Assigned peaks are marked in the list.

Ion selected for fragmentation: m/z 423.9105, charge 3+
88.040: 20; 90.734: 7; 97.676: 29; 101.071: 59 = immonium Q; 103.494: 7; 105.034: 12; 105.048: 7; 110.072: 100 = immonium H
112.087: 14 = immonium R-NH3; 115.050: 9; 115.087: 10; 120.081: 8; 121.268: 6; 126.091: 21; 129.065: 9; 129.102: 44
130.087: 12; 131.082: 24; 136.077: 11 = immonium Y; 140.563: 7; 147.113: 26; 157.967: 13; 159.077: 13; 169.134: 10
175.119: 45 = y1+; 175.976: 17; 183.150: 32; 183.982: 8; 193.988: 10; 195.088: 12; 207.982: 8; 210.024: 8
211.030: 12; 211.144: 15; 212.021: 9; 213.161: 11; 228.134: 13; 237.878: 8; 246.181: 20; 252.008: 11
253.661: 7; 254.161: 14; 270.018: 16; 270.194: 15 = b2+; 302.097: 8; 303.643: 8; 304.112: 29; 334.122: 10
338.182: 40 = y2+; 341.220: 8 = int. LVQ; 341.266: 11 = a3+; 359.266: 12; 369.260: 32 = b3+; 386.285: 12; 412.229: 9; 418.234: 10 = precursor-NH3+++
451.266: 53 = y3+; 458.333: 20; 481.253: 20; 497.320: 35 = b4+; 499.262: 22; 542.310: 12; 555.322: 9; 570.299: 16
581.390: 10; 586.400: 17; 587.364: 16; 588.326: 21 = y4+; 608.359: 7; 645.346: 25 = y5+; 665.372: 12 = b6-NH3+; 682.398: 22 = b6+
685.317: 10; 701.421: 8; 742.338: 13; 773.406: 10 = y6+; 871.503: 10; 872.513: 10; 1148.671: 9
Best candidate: RLVQQGHIYR - 0.99
Modifications: none
Formula: C56H92N20O14
Theoretical neutral mass: 1268.7102 Da
Error: -0.4 ppm
Backbone bonds with an ion: 8 of 9
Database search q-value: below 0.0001
Protein's organism: Leishmania tarentolae
Neutral mass: 1268.710 Da

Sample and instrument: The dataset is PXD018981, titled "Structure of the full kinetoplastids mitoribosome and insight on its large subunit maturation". The study covers Leishmania tarentolae and Trypanosoma cruzi cruzi. Digestion of the proteins employed trypsin. Spectra were acquired by HCD fragmentation; the instrument was Q Exactive.